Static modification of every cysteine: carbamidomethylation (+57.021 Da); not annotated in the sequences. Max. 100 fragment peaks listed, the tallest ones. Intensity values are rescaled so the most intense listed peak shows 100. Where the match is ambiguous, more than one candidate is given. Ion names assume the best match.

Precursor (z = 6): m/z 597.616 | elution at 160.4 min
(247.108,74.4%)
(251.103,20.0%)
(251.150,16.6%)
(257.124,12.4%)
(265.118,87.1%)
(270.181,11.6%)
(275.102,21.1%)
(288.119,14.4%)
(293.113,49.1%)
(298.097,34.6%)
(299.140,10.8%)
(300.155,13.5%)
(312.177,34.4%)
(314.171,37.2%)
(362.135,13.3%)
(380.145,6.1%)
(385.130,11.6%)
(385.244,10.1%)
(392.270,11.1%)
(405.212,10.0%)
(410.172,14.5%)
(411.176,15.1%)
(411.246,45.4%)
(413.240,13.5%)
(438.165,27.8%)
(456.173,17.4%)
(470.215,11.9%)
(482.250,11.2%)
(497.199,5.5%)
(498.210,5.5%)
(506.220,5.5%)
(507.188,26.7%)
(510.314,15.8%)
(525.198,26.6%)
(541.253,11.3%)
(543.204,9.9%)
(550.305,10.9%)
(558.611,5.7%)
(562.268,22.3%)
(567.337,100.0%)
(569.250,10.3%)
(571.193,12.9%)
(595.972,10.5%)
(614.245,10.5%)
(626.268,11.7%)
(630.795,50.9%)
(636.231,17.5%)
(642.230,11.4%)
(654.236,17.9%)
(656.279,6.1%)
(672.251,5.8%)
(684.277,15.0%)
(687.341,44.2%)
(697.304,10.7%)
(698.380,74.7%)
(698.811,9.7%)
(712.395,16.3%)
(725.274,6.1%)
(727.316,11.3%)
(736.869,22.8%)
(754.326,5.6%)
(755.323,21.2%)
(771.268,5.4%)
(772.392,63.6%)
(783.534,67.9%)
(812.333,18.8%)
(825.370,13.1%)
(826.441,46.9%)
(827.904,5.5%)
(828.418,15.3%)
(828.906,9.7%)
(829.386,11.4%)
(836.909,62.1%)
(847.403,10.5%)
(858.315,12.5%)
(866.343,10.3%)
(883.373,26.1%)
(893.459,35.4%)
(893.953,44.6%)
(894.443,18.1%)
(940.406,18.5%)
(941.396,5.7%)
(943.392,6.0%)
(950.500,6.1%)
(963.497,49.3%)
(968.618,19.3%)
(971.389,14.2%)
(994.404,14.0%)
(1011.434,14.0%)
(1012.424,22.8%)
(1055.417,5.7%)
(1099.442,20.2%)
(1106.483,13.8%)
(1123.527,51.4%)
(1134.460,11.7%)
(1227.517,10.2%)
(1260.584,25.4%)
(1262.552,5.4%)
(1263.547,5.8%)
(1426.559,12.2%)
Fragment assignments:
y2: 312.177
y3: 411.246
y4: 510.314
y5: 567.337
y6: 698.380
y7: 826.441
y8: 963.497
y8^2: 482.250
y9: 1123.527
y9^2: 562.268
y10: 1260.584
y10^2: 630.795
y11^2: 687.341
y12^2: 736.869
y13^2: 772.392
y14^2: 836.909
y15^2: 893.459
y15^3: 595.972
b2: 293.113
b3: 456.173
b4: 543.204
b5: 672.251
b7: 858.315
b12: 1426.559
y5-17: 550.305
y7-17^2: 405.212
y14-18^2: 827.904
b2-18: 275.102
b3-18: 438.165
b4-18: 525.198
b5-18: 654.236
b6-18: 725.274
a2: 265.118
internal YS: 251.103
internal LH: 251.150
internal QQ: 257.124
internal SEA: 288.119
internal HC: 298.097
internal EAV: 300.155
internal LEA: 314.171
internal YSE-18: 362.135
internal YSE: 380.145
internal SHC: 385.130
internal LEAV: 413.240
internal SHCI: 498.210
y15^2 M+1: 893.953
Candidate sequences:
  EYYSEADASHCIQQILEAVLHCHQMGVVHR (confidence 0.99)
Share of listed intensity explained: 63%
Cleavages seen: 20 of 29
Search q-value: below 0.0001
Observed mass: 3579.652 Da
Order not fixed by the main ion series: E1-Y2, A6-D7, A8-I12, Q13-I15, H29-R30
Likely co-fragmented peptide: VAVLGASGGIGQPLSLLLK [z=3] - b3 270.181, b9 712.395, y7 783.534, y9 968.618

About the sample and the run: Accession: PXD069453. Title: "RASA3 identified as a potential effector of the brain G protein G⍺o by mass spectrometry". Sample source (organism): Mus musculus. The sample: material: whole brain lysate immunoprecipitate; treatment: anti-Gαo IP, GDP; dose: 100 µM nucleotide; extract: gel plug in-gel tryptic digest. Proteins were cut into peptides with trypsin. The mass spectrometer used was Q Exactive Plus, with HCD as the fragmentation method.